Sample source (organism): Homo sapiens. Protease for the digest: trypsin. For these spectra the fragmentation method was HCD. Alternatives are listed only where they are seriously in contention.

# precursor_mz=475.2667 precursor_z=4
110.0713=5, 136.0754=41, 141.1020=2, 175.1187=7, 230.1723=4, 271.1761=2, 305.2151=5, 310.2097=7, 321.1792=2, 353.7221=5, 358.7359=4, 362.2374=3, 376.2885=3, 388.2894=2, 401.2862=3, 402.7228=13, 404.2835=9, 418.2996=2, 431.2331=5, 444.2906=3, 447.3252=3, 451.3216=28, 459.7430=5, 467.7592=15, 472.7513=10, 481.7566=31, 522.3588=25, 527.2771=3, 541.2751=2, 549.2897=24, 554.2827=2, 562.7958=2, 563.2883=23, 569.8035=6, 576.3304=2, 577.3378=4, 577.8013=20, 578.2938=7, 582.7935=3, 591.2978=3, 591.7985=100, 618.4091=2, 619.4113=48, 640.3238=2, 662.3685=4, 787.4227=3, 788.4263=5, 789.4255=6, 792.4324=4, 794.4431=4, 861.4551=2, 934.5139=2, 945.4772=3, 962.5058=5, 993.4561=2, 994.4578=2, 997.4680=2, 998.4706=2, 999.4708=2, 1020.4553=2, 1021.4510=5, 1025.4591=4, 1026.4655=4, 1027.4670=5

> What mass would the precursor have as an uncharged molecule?
From (m/z − 1.00728) × 4 we get 1897.038 Da.

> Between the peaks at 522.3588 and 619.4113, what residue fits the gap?
Gap: 97.0525 | Match: proline (P) | Residue mass: 97.0528

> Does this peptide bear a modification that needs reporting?
Affirmative: a TMTpro tag on the N-terminus and a TMTpro tag on K12.

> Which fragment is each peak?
[(451.3216, "y1 +K[TMTpro]"), (522.3588, "y2 +A"), (619.4113, "y3 +P"), (310.2097, "y3^2"), (358.7359, "y4^2 +P"), (402.7228, "b4^2"), (861.4551, "b5 +G"), (431.2331, "b5^2"), (962.5058, "b6 +T"), (481.7566, "b6^2"), (563.2883, "b7^2 +Y"), (591.7985, "b8^2 +G"), (640.3238, "b9^2 +P"), (271.1761, "b2-NH3^2"), (945.4772, "b6-NH3"), (472.7513, "b6-H2O^2"), (554.2827, "b7-H2O^2"), (582.7935, "b8-H2O^2"), (934.5139, "a6"), (136.0754, "Y immonium"), (305.2151, "tag ion")]

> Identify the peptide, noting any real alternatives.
{"[TMTpro]-RPMDGTYGPPAK[TMTpro]": "near certain"}

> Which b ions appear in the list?
b4, b5, b6, b7, b8 and b9.

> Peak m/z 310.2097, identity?
m/z 310.2097 is identified as y3^2, representing the last 3 residues (PAK), charge 2+.